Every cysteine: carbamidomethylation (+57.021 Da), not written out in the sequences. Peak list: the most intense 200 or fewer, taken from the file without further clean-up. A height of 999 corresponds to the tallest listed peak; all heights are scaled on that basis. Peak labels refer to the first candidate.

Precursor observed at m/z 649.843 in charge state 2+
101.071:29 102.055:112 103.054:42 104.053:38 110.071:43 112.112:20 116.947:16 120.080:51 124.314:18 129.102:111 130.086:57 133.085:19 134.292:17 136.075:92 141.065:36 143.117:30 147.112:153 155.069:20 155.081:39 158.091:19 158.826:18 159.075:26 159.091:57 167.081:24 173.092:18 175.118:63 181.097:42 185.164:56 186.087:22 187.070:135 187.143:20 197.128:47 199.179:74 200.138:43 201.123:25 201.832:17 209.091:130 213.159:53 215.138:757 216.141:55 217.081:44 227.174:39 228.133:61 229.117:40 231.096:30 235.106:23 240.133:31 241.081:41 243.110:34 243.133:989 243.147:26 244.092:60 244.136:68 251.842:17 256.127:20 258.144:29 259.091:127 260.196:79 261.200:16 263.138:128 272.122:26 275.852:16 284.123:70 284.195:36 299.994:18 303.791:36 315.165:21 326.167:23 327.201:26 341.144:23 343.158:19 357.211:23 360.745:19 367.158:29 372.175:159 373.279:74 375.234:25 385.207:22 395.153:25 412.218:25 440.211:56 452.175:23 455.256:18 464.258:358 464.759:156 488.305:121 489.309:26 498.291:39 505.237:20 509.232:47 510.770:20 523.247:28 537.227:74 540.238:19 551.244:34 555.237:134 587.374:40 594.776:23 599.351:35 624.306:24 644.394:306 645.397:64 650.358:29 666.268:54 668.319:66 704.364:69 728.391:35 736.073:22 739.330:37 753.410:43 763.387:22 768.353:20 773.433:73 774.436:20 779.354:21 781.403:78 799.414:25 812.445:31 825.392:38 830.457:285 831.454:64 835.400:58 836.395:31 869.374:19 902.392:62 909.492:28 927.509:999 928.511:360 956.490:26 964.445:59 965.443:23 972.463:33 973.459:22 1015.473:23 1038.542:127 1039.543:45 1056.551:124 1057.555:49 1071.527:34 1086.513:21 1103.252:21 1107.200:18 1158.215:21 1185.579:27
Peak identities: y1 +K 147.112 | y2 +L 260.196 | y3 +L 373.279 | y4 +D 488.305 | y5 +V 587.374 | y6 +G 644.394 | y7 +E 773.433 | y8 +G 830.457 | y9 +P 927.509 | y9(2+) 464.258 | y10 +E 1056.551 | b2 +LE 243.133 | b3 +E 372.175 | y1-18 129.102 | y1-17 130.086 | y8-18 812.445 | y9-18 909.492 | y9-18(2+) 455.256 | y10-18 1038.542 | a2 215.138 | PG internal 155.081 | GE-28 internal 159.075 | GE internal 187.070 | LL-28 internal 199.179 | DL-28 internal 201.123 | LL internal 227.174 | DL internal 229.117 | EE-28 internal 231.096 | EE-18 internal 241.081 | GEG internal 244.092 | EE internal 259.091 | GVD internal 272.122 | EPG internal 284.123 | PGEG internal 341.144 | GEGV internal 343.158 | GVDL internal 385.207 | PGEGV internal 440.211 | PGEGVD internal 555.237 | immonium E 102.055 | a2 M+1 216.141 | b2 M+1 244.136 | y2 M+1 261.200 | y9(2+) M+1 464.759 | y4 M+1 489.309 | y6 M+1 645.397 | y7 M+1 774.436 | y8 M+1 831.454 | y9 M+1 928.511 | y10-18 M+1 1039.543 | y10 M+1 1057.555
Call: LEEPGEGVDLLK 99%
Modifications: none | Molecular formula: C57H95N13O21 | Matched intensity: 68% | Bonds covered: 10 of 11 | Source protein: N(G),N(G)-dimethylarginine dimethylaminohydrolase 1-like (LOC116297031, A0A6P8I8P1) | Protein positions: 26-37 | Measured neutral mass: 1297.671 Da | Stretches of unproven order: L1-E2

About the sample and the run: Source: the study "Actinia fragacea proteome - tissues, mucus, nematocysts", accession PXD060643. Sample species: Actinia fragacea. The proteins underwent trypsin digestion. For these measurements the instrument was Q Exactive HF and fragmentation was done by HCD.